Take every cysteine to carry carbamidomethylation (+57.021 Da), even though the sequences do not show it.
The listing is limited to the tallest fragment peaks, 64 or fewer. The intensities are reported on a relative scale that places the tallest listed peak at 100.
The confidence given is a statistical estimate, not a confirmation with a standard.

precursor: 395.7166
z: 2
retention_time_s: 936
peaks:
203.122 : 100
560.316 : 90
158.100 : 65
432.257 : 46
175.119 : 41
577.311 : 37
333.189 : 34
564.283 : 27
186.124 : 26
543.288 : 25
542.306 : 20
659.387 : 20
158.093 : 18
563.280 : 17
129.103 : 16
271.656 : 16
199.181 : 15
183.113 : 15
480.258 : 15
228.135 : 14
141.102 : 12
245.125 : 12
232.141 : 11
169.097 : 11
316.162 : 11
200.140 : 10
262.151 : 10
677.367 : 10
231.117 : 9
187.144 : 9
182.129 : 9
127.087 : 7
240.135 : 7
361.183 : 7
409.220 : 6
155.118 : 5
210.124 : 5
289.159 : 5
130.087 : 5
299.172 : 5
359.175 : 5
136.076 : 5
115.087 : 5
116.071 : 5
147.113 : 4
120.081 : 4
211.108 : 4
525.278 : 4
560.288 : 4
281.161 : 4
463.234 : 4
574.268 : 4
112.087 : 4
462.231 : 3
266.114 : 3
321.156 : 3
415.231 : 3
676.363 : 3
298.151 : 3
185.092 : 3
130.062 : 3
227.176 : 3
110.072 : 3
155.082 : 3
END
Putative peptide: MVQVASR [99%]
Calculated monoisotopic mass: 789.4167 Da; Backbone bonds with an ion: 6 of 6; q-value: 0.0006; Source protein: Xanthine dehydrogenase/oxidase (Xdh, Q00519); Protein positions: 1049-1055; Taxon: Mus musculus; Precursor neutral mass: 789.419 Da
Fragment annotation:
y1	175.119
y2	262.151
y3	333.189
y4	432.257
y5	560.316
y6	659.387
b2	231.117
b3	359.175
y1-NH3	158.093
y2-NH3	245.125
y3-NH3	316.162
y4-NH3	415.231
y5-H2O	542.306
y5-NH3	543.288
y5-H2O++	271.656
a2	203.122
int(VQ-CO)	200.140
int(VQ)	228.135
int(QVA)	299.172
imm. R-NH3	112.087

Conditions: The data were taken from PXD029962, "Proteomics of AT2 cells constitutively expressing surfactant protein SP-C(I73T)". The sample under study is from Mus musculus. Conditions of this sample: strain: C57BL/6J; material: isolated lung alveolar type 2 cells; genotype: Sftpc I73T knock-in with Emc3 deletion in AT2 cells (I73T/CreERT;Emc3 flox/flox). Digestion of the proteins employed trypsin. Peptides were fragmented with HCD and the spectra were recorded on Q Exactive HF.